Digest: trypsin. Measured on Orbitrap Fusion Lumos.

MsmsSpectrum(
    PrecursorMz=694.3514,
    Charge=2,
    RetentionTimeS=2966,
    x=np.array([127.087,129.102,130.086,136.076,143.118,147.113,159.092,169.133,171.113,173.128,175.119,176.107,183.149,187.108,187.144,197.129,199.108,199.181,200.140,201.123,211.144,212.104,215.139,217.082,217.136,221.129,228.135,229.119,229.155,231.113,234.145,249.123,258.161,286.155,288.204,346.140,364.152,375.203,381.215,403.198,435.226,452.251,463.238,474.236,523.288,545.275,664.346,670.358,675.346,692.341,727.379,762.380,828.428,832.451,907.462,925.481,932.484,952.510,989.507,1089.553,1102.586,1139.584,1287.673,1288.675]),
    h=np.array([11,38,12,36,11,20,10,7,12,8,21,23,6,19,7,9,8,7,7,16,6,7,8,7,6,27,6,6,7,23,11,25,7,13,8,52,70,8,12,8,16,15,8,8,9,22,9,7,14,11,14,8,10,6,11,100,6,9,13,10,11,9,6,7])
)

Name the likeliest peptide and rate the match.
FTDVPTGFAAFSK, 0.99

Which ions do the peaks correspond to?
925.481 -> y9, 364.152 -> b3, 346.140 -> b3-18, 129.102 -> y1-18, 221.129 -> a2, 249.123 -> b2, 231.113 -> b2-18, 545.275 -> internal-PTGFAA, 147.113 -> y1, 435.226 -> y4-17, 452.251 -> y4, 727.379 -> y7, 381.215 -> y3, 171.113 -> internal-PT-28, 130.086 -> y1-17, 907.462 -> y9-18, 234.145 -> y2, 828.428 -> y8, 523.288 -> y5, 1139.584 -> y11, 197.129 -> internal-VP, 403.198 -> internal-PTGF, 474.236 -> internal-PTGFA, 199.108 -> internal-PT, 463.238 -> y9^2, 217.082 -> internal-TD, 670.358 -> y6, 169.133 -> internal-VP-28

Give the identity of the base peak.
The peak at m/z 925.481 is y9: the last 9 residues (PTGFAAFSK), charge 1+.

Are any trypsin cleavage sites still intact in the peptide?
Zero missed sites.

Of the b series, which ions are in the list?
b2 and b3.

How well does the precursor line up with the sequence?
Theoretical m/z 694.3483; mass error +4.5 ppm.